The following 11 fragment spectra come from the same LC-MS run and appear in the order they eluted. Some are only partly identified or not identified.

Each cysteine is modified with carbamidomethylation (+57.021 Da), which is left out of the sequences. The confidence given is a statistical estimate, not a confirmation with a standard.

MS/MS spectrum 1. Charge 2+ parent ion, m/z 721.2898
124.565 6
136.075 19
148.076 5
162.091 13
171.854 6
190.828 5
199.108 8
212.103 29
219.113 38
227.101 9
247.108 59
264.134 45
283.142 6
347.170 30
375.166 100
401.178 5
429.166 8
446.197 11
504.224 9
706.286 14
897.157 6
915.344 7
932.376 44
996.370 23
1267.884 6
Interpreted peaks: 996.370: y8, 247.108: b2 +[Delta:H(2)C(2)]-YG, 375.166: b3 +Q, 446.197: b4 +A, 504.224: y4-CH4SO, 706.286: y6-CH4SO, 932.376: y8-CH4SO, 162.091: a1, 219.113: a2, 347.170: a3, 199.108: int PE-CO, 227.101: int PE, 136.075: Imm-Y
Sequence: [Delta:H(2)C(2)]-YGQAPESDCNM[Oxidation]K (long shot, 30%)

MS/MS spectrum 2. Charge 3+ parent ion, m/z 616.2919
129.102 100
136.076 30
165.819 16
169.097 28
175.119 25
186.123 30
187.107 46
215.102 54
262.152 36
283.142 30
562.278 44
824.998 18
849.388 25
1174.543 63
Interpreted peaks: 129.102: b2^2 +KK, 136.076: Imm-Y
Sequence: KKAASVSNEEGNNYTYA as its M+1 isotope (toss-up, 40%)

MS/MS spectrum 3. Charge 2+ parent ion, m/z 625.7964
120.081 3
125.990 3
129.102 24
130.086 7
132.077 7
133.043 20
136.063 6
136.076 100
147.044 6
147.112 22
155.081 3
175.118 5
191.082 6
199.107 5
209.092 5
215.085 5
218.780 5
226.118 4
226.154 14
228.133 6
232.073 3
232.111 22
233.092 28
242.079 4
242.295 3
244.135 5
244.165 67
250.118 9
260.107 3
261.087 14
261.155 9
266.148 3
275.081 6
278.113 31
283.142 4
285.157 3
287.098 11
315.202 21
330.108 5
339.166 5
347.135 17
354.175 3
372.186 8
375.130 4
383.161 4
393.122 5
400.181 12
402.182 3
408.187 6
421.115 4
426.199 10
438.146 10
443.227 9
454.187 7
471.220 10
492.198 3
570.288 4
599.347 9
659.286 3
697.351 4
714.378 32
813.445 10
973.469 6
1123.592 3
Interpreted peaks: 147.112: y1 +K, 244.165: y2 +P, 315.202: y3 +A, 599.347: y6 +GNL, 714.378: y7 +N[Deamidated], 813.445: y8 +V, 973.469: y9 +C, 278.113: b2 +YN, 438.146: b3 +C, 129.102: y1-H2O, 130.086: y1-NH3, 226.154: y2-H2O, 697.351: y7-NH3, 261.087: b2-NH3, 421.115: b3-NH3, 250.118: a2, 228.133: int NL, 232.111: int CV-CO, 260.107: int CV, 275.081: int NC, 285.157: int GNL, 287.098: int N[Deamidated]GN, 375.130: int CVN[Deamidated], 400.181: int N[Deamidated]GNL, 133.043: Imm-C(cam), 136.076: Imm-Y
Sequence: YNCVN[Deamidated]GNLAPK (very likely, 95%)
PTMs: deamidation on N5; Elemental formula: C53H83N15O18S; Cleavages seen: 7 of 10; Protein match: Glucose-methanol-choline oxidoreductase N-terminal domain-containing protein (PROFUN_10592, A0A2P6ND13); Order not shown by the fragments: Y1-N2, G6-L8

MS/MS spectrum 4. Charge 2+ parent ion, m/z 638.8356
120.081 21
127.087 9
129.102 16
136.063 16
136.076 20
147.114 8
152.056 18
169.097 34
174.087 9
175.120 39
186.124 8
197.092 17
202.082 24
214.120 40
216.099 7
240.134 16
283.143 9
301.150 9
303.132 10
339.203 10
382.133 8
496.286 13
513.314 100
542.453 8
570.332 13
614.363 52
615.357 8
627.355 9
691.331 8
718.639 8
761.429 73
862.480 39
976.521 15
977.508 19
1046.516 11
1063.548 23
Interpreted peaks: 175.120: y1 +R, 513.314: y5, 614.363: y6 +T, 761.429: y7 +F, 862.480: y8 +T, 976.521: y9 +N, 1063.548: y10 +S, 214.120: b2 +VN, 301.150: b3 +S, 496.286: y5-NH3, 1046.516: y10-NH3, 197.092: b2-NH3, 283.143: b3-H2O, 186.124: a2, 169.097: int PA, 174.087: int NS-CO, 202.082: int NS, 216.099: int NT, 240.134: int PAA, 303.132: int SNT, 339.203: int PAAV, 120.081: Imm-F
Sequence: VNSNTFTPAAVR (near certain, 99%)
PTMs: none; Elemental formula: C55H89N17O18; Cleavages seen: 7 of 11; Protein match: Uncharacterized protein (PROFUN_02318, A0A2P6NYK9); Order not shown by the fragments: V1-N2, P8-V11

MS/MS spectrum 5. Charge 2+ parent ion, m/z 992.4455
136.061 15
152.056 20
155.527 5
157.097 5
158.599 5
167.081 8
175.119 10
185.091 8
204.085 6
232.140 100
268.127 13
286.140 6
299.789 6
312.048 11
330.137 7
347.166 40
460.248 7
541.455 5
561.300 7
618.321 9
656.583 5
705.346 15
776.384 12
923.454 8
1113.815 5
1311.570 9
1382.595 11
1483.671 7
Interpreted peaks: 175.119: y1 +R, 232.140: y2 +G, 347.166: y3 +N[Deamidated], 460.248: y4 +I, 561.300: y5 +T, 618.321: y6 +G, 705.346: y7 +S, 776.384: y8 +A, 923.454: y9 +F, 1311.570: y12 +NNC, 1382.595: y13 +A, 1483.671: y14 +T, 330.137: y3-NH3, 157.097: int PS-CO, 167.081: int PS-H2O, 185.091: int PS, 268.127: int PST-H2O, 286.140: int PST
Sequence: GSAPSTTANNCFASGTIN[Deamidated]GR (near certain, 99%)
PTMs: deamidation on N18; Elemental formula: C79H126N26O32S; Cleavages seen: 12 of 19; Protein match: Bulb-type lectin domain-containing protein (PROFUN_05874, A0A2P6NKS8); Order not shown by the fragments: G1-T6, N9-C11

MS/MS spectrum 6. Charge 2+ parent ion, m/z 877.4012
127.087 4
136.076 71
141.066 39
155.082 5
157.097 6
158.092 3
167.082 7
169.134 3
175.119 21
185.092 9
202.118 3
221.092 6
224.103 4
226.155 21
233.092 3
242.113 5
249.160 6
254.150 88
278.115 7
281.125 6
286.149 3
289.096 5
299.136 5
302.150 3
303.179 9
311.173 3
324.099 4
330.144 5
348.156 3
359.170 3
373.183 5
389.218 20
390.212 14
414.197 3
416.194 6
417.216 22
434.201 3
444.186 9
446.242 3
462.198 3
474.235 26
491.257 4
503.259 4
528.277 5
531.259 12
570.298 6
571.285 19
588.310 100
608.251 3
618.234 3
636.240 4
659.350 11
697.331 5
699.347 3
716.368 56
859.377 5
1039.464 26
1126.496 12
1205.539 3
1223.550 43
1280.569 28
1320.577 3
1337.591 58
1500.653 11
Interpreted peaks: 175.119: y1 +R, 303.179: y2 +Q, 390.212: y3 +S, 491.257: y4 +T, 588.310: y5 +P, 659.350: y6 +A, 716.368: y7 +G, 1039.464: y9 +YC, 1126.496: y10 +S, 1223.550: y11 +P, 1280.569: y12 +G, 1337.591: y13 +G, 1500.653: y14 +Y, 141.066: b2 +[Delta:H(2)C(2)]-GG, 254.150: b3 +L, 417.216: b4 +Y, 474.235: b5 +G, 531.259: b6 +G, 158.092: y1-NH3, 286.149: y2-NH3, 373.183: y3-NH3, 570.298: y5-H2O, 571.285: y5-NH3, 699.347: y7-NH3, 859.377: y8-NH3, 1205.539: y11-H2O, 697.331: b8-H2O, 226.155: a3, 389.218: a4, 446.242: a5, 503.259: a6, 127.087: int GP-CO, 155.082: int GP, 157.097: int PS-CO, 167.082: int PS-H2O, 185.092: int PS, 221.092: int YG, 224.103: int GPS-H2O, 242.113: int GPS, 278.115: int YGG, 289.096: int CGA, 299.136: int GGPS, 324.099: int YC, 330.144: int PSY-H2O, 348.156: int PSY, 414.197: int PTSQ, 136.076: Imm-Y
Sequence: [Delta:H(2)C(2)]-GGLYGGPSYCGAPTSQR (very likely, 90%)
PTMs: an acetaldehyde adduct on the N-terminus; Cleavages seen: 14 of 16; Order not shown by the fragments: G1-G2, Y9-C10

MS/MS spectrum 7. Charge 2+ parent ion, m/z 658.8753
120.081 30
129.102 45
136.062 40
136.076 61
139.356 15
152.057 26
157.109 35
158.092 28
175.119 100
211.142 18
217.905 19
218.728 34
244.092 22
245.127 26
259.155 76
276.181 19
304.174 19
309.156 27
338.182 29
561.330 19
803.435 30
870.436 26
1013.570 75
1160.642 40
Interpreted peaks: 175.119: y1 +R, 803.435: y9, 1013.570: y11 +PI, 1160.642: y12 +F, 304.174: b2 +RF, 157.109: y1-H2O, 158.092: y1-NH3, 276.181: a2, 120.081: Imm-F
Sequence: RFPISAAGAASLR (very likely, 90%)
PTMs: none; Elemental formula: C58H97N19O16; Cleavages seen: 4 of 12; Order not shown by the fragments: P3-I4, S5-L12

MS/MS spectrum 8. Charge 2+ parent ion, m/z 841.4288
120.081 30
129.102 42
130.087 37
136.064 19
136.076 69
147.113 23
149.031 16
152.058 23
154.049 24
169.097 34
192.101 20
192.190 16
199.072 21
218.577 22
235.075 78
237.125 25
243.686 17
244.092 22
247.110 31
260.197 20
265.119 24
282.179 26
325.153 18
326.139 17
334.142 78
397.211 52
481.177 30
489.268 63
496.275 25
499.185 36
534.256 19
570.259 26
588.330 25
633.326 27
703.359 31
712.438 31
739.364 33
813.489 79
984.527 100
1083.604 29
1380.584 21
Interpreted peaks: 147.113: y1 +K, 489.268: y4 +NEV, 588.330: y5 +V, 703.359: y6 +D, 984.527: y9 +PAI, 1083.604: y10 +V, 265.119: b2 +YT, 499.185: b4 +SM[Oxidation], 129.102: y1-H2O, 130.087: y1-NH3, 247.110: b2-H2O, 334.142: b3-H2O, 481.177: b4-H2O, 534.256: b5-CH4SO, 633.326: b6-CH4SO, 237.125: a2, 169.097: int PA, 235.075: int SM[Oxidation], 244.092: int NE, 282.179: int PAI, 496.275: int PAIDV, 136.076: Imm-Y
Sequence: YTSM[Oxidation]VVPAIDVNEVK as its M+1 isotope (near certain, 99%)
PTMs: oxidation on M4; Elemental formula: C74H121N17O25S; Cleavages seen: 8 of 14; Protein match: Uncharacterized protein (PROFUN_03342, A0A2P6NX10); Order not shown by the fragments: Y1-T2, S3-M4, P7-I9, N12-V14

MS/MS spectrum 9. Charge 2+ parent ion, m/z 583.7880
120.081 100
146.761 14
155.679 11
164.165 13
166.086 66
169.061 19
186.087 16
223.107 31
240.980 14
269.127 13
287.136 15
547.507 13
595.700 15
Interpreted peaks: 166.086: y1 +F, 223.107: y2 +G, 186.087: b2 +GQ, 287.136: b3 +T, 169.061: b2-NH3, 269.127: b3-H2O, 120.081: Imm-F
Sequence: GQTIDGLATSGF (likely, 80%)

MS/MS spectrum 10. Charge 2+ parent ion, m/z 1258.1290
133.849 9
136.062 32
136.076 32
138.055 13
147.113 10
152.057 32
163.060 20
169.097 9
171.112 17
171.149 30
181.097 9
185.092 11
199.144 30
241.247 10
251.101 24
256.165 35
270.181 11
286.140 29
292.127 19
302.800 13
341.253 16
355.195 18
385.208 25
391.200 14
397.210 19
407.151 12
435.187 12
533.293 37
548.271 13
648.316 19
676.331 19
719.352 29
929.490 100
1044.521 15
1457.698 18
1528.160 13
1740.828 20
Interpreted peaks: 147.113: y1 +K, 533.293: y5, 648.316: y6 +D, 719.352: y7 +A, 929.490: y9 +PI, 1044.521: y10 +D, 1457.698: y14, 199.144: b2 +VV, 256.165: b3 +G, 171.149: a2, 171.112: int GL, 185.092: int PS, 270.181: int VGL, 286.140: int GLD, 292.127: int YQ, 355.195: int PSVA, 385.208: int VGLD, 397.210: int DPIA, 136.076: Imm-Y
Sequence: VVGLDYQPSVALNDDPIADSEGLK (very likely, 90%)
PTMs: none; Elemental formula: C110H175N27O40; Cleavages seen: 9 of 23; Protein match: X8 domain-containing protein (PROFUN_12155, A0A2P6N8B9); Order not shown by the fragments: L4-V10, A11-D14, P16-I17, S20-L23

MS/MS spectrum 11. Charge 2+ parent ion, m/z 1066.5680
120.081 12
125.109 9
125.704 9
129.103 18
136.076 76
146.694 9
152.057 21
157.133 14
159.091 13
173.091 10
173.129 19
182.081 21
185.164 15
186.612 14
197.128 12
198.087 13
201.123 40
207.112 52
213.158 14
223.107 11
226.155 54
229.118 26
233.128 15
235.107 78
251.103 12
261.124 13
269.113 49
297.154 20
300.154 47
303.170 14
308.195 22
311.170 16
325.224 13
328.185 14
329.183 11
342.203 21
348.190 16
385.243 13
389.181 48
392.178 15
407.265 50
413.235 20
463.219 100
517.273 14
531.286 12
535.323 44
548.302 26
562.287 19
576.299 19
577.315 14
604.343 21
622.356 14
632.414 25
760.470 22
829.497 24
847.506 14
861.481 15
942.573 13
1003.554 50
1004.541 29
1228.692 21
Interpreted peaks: 182.081: y1 +Y, 269.113: y2 +S, 1003.554: y9, 1228.692: y11 +PK, 235.107: b2 +YA, 348.190: b3 +L, 463.219: b4 +D, 576.299: b5 +L, 251.103: y2-H2O, 207.112: a2, 300.154: int ALD, 308.195: int PPL, 311.170: int QSI-H2O, 328.185: int DLV, 329.183: int QSI, 342.203: int LDL, 407.265: int PPLV, 535.323: int PPLVQ, 622.356: int PPLVQS, 632.414: int PKPPLV, 136.076: Imm-Y
Sequence: YALDLVNDPKPPLVQSISY (very likely, 90%)
PTMs: none; Elemental formula: C99H154N22O30; Cleavages seen: 8 of 18; Protein match: Peptidase S53 domain-containing protein (PROFUN_00982, A0A2P6N4C6); Order not shown by the fragments: Y1-A2, V6-D8, P9-K10, P11-I17

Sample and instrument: The protease used was trypsin. Source instrument: Q Exactive HF.